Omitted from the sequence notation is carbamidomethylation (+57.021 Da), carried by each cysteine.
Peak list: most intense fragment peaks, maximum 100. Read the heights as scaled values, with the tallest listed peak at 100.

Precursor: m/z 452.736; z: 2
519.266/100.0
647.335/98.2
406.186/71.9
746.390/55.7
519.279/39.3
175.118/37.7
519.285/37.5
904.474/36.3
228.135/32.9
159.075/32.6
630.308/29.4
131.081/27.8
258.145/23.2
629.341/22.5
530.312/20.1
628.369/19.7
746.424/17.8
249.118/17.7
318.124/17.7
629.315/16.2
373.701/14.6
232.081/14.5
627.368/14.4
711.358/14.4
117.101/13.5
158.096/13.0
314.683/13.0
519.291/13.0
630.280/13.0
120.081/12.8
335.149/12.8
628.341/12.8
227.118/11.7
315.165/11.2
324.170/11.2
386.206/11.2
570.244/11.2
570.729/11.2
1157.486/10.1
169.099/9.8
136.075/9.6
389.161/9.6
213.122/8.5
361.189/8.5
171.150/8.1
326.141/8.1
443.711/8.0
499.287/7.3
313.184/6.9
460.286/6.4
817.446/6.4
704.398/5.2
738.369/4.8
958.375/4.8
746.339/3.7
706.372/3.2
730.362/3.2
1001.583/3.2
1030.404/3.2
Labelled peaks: 131.081 -> a2+; 158.096 -> y1-NH3+; 159.075 -> b2+; 175.118 -> y1+; 228.135 -> internal-VQ; 258.145 -> b3+; 313.184 -> internal-QLA; 318.124 -> y2-NH3+; 324.170 -> y5++; 335.149 -> y2+; 373.701 -> y6++; 386.206 -> b4+; 389.161 -> y3-NH3+; 406.186 -> y3+; 499.287 -> b5+; 519.266 -> y4+; 630.308 -> y5-NH3+; 647.335 -> y5+; 730.362 -> b7+; 746.390 -> y6+; 817.446 -> y7+; 904.474 -> prec+
Call: SAVQLACR (almost certain, 99%)
Elemental formula: C36H65N13O12S
Theoretical neutral mass: 903.4596 Da
Explained intensity: 59%
Bond coverage: 7 of 7
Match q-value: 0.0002
Order not fixed by the main ion series: none

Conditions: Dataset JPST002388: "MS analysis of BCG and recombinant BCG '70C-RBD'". The study checks expression of a recombinant fusion protein (MPB70 C-terminal region with the SARS-CoV-2 spike receptor-binding domain) in Mycobacterium bovis BCG. Culture filtrate and cell lysate of parental BCG and recombinant BCG 70C-RBD were separated by SDS-PAGE, and bands near 40 and 60 kDa were analysed by LC-MS/MS. Conditions of this sample: organism: Mycobacterium bovis BCG; medium: Sauton medium; extract: SDS-PAGE gel band, in-gel trypsin digest. The proteins were cleaved with trypsin. Mass spectrometer: TripleTOF 5600.